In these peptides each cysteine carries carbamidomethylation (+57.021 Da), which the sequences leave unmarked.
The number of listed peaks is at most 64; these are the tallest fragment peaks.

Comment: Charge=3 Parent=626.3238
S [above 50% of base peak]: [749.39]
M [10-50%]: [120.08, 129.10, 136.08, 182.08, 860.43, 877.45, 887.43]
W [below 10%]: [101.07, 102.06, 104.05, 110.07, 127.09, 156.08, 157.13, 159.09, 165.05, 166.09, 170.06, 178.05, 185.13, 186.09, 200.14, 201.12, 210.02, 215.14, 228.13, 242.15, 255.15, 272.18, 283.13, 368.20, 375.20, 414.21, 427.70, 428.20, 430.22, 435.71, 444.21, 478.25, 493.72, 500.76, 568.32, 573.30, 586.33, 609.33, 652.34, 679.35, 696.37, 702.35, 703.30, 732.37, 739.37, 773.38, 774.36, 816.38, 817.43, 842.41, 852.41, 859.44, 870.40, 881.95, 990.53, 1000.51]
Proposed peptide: LAKMEEANIQPNRVTY (confidence 99%)
Modifications: none; Precursor mass error: -0.9 ppm; Matched intensity: 67%; Cleavages seen: 10 of 15; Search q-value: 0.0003; Protein match: Leucine-rich PPR motif-containing protein, mitochondrial (LRPPRC, P42704); Location: 185-200; Species: Homo sapiens; Order taken from the database: L1-A2, K3-E5, N12-V14
Annotated peaks:
* 182.08 = y1
* 283.13 = y2
* 652.34 = y5
* 749.39 = y6
* 375.20 = y6 2+
* 877.45 = y7
* 990.53 = y8
* 185.13 = b2
* 573.30 = b5
* 702.35 = b6
* 773.38 = b7
* 887.43 = b8
* 444.21 = b8 2+
* 1000.51 = b9
* 500.76 = b9 2+
* 732.37 = y6-NH3
* 859.44 = y7-H2O
* 860.43 = y7-NH3
* 430.22 = y7-H2O 2+
* 774.36 = y13-NH3 2+
* 870.40 = b8-NH3
* 435.71 = b8-NH3 2+
* 739.37 = b13-H2O 2+
* 157.13 = a2
* 186.09 = int AN
* 200.14 = int AK
* 201.12 = int VT
* 228.13 = int NI
* 242.15 = int IQ
* 368.20 = int PNR
* 568.32 = int PNRVT
* 101.07 = immonium Q
* 102.06 = immonium E
* 104.05 = immonium M
* 136.08 = immonium Y

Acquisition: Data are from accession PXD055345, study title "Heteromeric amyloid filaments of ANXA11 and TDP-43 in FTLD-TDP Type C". Taxonomy: Homo sapiens. Conditions of this sample: material: prefrontal cortex, sarkosyl-insoluble filament extract; clinical group: FTLD-TDP type C; extract: sarkosyl-insoluble, chymotrypsin digest; fraction: 3. Proteins were subjected to digestion with chymotrypsin. Acquisition details: instrument Q Exactive Plus, fragmentation HCD.